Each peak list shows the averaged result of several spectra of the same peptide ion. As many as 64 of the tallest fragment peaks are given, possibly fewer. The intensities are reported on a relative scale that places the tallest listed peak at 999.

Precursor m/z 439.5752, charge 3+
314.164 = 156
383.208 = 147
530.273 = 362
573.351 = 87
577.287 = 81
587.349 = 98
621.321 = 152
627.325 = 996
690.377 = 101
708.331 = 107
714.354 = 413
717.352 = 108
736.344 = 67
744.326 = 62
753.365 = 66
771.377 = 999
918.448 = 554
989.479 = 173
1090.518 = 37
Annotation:
| m/z | ion |
|---|---|
| 771.377 | y7 |
| 627.325 | y5 |
| 918.448 | y8 |
| 714.354 | y6 |
| 530.273 | y4 |
| 989.479 | y9 |
| 314.164 | y5^2+ |
| 383.208 | y3 |
| 690.377 | b7 |
| 753.365 | y7-18 |
| 1090.518 | y10 |
Potential peptides:
#1 LITAFGSPFAHR (99%)
Formula: C62H93N17O15; Calculated mass: 1315.7037 Da

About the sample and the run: Species of origin: Zea mays. Frag. method: CID.